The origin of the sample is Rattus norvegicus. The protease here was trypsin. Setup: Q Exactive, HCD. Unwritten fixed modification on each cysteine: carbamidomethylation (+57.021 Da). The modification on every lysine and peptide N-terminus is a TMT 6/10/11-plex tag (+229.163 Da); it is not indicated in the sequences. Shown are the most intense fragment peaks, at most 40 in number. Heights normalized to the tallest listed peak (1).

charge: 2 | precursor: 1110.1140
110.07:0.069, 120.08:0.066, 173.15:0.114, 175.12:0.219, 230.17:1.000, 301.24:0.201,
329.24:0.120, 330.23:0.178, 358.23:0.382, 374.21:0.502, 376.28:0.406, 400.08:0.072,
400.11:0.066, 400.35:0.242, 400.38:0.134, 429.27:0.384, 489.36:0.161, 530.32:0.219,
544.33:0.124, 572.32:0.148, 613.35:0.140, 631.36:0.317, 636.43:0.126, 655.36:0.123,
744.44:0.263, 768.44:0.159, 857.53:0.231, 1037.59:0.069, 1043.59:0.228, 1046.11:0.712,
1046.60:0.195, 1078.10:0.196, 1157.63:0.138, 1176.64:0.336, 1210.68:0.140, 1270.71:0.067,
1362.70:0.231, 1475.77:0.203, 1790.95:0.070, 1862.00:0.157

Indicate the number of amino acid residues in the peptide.
Length: 18 residues.

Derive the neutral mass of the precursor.
Neutral mass = 2 × (m/z − 1.00728) = 2218.213 Da.

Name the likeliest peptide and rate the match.
QATTIIADNIIFLSDQAR
Estimated confidence: 0.99

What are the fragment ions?
F immonium	120.08
y1	175.12
whole tag	230.17
a1	330.23
b1	358.23
y3	374.21
b2	429.27
b3	530.32
b4-H2O	613.35
b4	631.36
b5	744.44
b6	857.53
b8	1043.59
b9	1157.63
y10	1176.64
b10	1270.71
y12	1362.70
y13	1475.77
y16	1790.95
y17	1862.00

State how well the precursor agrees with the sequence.
Since the calculated m/z is 1110.1153, the error works out to -1.2 ppm.

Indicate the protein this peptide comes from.
Single-stranded DNA-binding protein, mitochondrial (Ssbp1, P28042), residues 128 to 145.